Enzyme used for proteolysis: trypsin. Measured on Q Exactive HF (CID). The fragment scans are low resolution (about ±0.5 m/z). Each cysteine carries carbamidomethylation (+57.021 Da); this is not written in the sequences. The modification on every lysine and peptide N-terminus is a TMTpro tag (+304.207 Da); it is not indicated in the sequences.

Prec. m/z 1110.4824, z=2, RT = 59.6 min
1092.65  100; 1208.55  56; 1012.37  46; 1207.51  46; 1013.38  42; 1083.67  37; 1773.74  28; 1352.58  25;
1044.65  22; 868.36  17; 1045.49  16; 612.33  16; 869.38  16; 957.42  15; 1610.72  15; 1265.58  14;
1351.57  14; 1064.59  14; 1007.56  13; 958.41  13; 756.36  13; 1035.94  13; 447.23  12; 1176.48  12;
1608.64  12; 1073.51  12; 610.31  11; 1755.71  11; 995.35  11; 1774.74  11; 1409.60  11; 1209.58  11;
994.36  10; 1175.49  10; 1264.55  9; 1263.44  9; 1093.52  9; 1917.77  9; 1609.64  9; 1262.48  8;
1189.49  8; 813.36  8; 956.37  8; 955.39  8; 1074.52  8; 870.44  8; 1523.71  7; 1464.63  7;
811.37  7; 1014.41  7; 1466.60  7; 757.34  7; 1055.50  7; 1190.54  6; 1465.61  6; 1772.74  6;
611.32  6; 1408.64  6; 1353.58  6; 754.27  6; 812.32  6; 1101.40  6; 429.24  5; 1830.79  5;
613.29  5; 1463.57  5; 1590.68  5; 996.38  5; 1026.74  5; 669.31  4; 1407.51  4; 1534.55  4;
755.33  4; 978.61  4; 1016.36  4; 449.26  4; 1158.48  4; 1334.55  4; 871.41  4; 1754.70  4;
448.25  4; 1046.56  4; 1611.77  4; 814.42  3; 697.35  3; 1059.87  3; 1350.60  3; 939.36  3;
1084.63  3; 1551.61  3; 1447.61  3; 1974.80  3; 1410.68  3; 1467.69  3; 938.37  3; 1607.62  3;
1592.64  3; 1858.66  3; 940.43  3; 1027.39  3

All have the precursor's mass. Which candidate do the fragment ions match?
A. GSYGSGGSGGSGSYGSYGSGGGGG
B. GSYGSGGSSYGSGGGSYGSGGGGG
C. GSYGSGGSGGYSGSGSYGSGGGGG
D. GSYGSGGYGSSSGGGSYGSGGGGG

Selected: B, GSYGSGGSSYGSGGGSYGSGGGGG.

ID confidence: 90%
Annotated peaks:
y10: 755.33
y11: 812.32
y12: 869.38
y13: 956.37
y14: 1013.38
y15: 1176.48
y16: 1263.44
y17: 1350.60
y18: 1407.51
y19: 1464.63
y20: 1551.61
y21: 1608.64
y23: 1858.66
b2: 449.26
b3: 612.33
b4: 669.31
b5: 756.36
b6: 813.36
b7: 870.44
b8: 957.42
b10: 1207.51
b11: 1264.55
b12: 1351.57
b13: 1408.64
b14: 1465.61
b17: 1772.74
y13-H2O: 938.37
y14-H2O: 995.35
y15-H2O: 1158.48
y21-H2O: 1590.68
b10-H2O: 1189.49
b14-H2O: 1447.61
b17-H2O: 1754.70
b3 iso1: 613.29
b5 iso1: 757.34
b6 iso1: 814.42
b7 iso1: 871.41
y14-H2O iso1: 996.38
y14 iso1: 1014.41
b14 iso1: 1466.60